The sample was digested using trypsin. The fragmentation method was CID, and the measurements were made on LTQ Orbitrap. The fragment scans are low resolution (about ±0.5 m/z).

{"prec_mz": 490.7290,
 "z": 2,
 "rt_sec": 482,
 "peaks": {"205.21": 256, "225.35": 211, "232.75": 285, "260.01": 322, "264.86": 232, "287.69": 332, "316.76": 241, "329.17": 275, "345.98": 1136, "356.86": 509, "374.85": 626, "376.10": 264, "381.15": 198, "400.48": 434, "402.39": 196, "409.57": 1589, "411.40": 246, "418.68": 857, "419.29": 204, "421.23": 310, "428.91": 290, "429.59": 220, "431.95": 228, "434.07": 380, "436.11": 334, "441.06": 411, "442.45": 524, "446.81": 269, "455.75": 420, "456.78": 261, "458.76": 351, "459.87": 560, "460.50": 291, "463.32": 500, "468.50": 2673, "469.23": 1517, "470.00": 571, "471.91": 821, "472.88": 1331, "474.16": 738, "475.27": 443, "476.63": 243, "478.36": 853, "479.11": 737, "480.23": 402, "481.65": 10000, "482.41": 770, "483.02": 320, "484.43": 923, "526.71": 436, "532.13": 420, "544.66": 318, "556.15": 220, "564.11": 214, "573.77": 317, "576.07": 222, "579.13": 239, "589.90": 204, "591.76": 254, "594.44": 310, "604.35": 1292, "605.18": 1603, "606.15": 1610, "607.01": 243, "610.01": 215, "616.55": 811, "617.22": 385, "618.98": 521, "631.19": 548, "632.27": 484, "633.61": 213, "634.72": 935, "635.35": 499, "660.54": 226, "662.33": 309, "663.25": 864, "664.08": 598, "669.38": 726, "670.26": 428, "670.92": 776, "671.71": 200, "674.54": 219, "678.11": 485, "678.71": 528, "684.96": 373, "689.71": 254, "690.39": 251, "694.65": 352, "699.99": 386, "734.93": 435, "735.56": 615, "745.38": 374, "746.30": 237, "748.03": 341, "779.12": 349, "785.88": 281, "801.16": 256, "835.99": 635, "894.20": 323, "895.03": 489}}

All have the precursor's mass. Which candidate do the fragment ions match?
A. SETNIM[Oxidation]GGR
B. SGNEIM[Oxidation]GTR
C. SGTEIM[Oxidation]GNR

It's C: SGTEIM[Oxidation]GNR. b and y ions matched to peaks: 4 for A, 4 for B and 8 for C.

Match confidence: 0.95
Fragment matches:
345.98: y3
409.57: y7-H2O^2
418.68: y7^2
481.65: precursor-H2O^2
606.15: y5
607.01: y5 isotope